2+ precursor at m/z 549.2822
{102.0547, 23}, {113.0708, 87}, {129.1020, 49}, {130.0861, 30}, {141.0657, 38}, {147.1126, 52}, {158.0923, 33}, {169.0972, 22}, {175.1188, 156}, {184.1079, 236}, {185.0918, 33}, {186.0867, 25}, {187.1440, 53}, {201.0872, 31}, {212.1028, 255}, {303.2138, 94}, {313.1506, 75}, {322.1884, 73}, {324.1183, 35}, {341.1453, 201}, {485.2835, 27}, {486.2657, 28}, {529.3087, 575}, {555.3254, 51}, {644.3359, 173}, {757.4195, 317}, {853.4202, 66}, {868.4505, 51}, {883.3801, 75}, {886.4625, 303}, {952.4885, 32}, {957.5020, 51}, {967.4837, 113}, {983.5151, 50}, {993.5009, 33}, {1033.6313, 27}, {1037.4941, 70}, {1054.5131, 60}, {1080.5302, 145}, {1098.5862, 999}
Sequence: (+26)-NAELDPEKR
Chance of being right: 85%
Modified residues: an acetaldehyde adduct on the N-terminus; Mass error: -1.3 ppm; Share of listed intensity explained: 56%; Bond coverage: 7 of 8; Measured neutral mass: 1096.550 Da; Order taken from the database: P6-E7
Labelled peaks:
102.05	immonium E
113.07	a1
141.07	b1
158.09	y1-NH3
175.12	y1
184.11	a2
201.09	AE internal
212.10	b2
303.21	y2
313.15	a3
324.12	b3-NH3
341.15	b3
529.31	y4
644.34	y5
757.42	y6
868.45	y7-H2O
886.46	y7
957.50	y8

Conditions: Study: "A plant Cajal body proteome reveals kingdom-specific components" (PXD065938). Sampled organism(s): Nicotiana benthamiana. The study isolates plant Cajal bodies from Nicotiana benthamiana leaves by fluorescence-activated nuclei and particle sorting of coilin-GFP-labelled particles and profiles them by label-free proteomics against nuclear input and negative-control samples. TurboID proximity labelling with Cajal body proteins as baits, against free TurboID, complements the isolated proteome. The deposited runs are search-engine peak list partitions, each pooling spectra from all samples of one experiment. Recorded for this sample: material: leaf nuclear fractions and isolated Cajal bodies; extract: fluorescence-activated sorted nuclei and particles, crosslink reversed; method: label-free, Orbitrap Exploris 480, top20 HCD; pooled peak list. Protease for the digest: trypsin. Multiply charged fragments may be listed at their singly charged m/z, since the data were charge-deconvoluted.